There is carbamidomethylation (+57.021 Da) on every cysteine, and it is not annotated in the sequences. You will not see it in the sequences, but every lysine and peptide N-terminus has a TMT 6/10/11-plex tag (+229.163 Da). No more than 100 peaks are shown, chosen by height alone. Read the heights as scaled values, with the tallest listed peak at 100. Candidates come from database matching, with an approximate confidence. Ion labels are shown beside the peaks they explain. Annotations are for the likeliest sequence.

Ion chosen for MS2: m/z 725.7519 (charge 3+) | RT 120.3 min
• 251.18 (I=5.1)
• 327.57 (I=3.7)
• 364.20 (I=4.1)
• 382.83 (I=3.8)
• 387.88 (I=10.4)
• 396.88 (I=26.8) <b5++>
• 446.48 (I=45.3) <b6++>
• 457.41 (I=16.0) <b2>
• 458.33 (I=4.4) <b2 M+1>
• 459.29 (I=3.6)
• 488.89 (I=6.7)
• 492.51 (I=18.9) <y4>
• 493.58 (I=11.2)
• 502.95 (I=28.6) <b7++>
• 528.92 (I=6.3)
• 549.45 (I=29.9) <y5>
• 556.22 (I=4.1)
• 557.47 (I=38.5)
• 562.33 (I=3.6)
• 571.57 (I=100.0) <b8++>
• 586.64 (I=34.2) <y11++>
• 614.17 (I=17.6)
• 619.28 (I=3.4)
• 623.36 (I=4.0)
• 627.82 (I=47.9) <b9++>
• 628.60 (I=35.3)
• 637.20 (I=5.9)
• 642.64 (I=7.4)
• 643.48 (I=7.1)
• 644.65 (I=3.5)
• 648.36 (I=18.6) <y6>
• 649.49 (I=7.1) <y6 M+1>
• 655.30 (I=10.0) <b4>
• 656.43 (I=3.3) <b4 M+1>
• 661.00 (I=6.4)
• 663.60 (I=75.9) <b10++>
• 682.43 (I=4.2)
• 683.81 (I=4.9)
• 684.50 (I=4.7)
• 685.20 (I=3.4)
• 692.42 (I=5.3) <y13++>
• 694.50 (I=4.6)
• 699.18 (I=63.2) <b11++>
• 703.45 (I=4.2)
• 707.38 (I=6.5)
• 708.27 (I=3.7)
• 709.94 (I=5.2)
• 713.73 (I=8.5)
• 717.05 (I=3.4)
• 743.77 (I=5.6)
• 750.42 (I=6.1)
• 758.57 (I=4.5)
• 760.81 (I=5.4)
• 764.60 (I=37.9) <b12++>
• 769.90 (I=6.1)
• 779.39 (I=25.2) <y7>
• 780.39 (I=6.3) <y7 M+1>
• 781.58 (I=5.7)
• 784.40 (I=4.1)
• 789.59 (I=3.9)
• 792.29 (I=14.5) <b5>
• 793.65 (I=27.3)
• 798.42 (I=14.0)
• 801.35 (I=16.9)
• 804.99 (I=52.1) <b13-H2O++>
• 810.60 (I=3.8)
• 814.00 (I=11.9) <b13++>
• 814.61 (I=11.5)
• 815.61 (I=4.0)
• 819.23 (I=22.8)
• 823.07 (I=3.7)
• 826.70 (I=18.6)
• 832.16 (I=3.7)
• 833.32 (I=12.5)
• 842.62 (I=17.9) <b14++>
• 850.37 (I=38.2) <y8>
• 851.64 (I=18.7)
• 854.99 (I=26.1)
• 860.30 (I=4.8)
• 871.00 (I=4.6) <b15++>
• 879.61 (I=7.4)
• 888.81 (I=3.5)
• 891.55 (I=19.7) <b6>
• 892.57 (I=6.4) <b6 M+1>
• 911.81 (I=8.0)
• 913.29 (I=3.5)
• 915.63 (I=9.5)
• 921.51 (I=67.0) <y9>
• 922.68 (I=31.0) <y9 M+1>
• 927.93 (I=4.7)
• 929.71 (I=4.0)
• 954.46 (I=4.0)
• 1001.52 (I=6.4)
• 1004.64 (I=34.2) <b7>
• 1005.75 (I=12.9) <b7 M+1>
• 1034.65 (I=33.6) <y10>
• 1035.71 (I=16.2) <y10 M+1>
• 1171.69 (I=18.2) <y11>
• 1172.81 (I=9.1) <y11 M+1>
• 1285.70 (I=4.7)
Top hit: VQPTHVIHLAAMVGGLFR
Assignment confidence: 99%
Modifications: only the fixed ones; Elemental formula: C97[13C]4H164N27[15N]O23S; Error: -0.5 ppm; Intensity explained: 65%; Bond coverage: 13 of 17; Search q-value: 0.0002; Protein: GDP-L-fucose synthase (GFUS, Q13630); Protein's organism: Homo sapiens; Residues the ladder does not order: V1-Q2, P3-T4, L16-R18

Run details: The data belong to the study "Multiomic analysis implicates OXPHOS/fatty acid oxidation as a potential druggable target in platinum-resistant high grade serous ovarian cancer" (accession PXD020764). This sample is of Homo sapiens origin. For digestion, trypsin was used. MS instrument: Orbitrap Fusion | fragmentation: CID. The fragment scans are low resolution (about ±0.5 m/z).